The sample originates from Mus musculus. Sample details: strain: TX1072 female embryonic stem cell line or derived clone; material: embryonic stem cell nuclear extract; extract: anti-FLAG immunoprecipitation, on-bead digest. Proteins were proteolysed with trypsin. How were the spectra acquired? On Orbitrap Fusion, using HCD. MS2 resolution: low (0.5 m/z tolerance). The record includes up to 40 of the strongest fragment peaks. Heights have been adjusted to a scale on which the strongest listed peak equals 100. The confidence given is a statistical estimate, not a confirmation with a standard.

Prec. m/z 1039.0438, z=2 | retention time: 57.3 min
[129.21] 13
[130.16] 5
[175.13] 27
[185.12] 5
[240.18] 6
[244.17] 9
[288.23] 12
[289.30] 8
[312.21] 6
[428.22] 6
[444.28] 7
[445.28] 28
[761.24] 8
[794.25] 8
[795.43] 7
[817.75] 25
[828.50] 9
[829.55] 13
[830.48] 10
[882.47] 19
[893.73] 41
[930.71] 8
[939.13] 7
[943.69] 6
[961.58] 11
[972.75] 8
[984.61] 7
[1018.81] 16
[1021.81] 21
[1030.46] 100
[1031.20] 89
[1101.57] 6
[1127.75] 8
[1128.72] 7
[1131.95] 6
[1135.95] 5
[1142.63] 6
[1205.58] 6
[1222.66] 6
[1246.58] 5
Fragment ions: y1 +R 175.13 | y3 +NR 445.28 | y9 1222.66 | y12^2 +GIK 761.24 | y13^2 +L 817.75 | y15^2 +NE 939.13 | b4 444.28 | b9 984.61 | y9-NH3 1205.58 | precursor-H2O^2 1030.46
Peptide call: SLNELGIKELYAWDNRR - 99%
Modifications: none
Formula: C92H145N27O28
Calculated mass: 2076.0752 Da
Explained intensity: 37%
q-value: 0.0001
Protein: Protein cordon-bleu (Cobl, Q5NBX1)
Organism: Mus musculus
Neutral mass: 2076.073 Da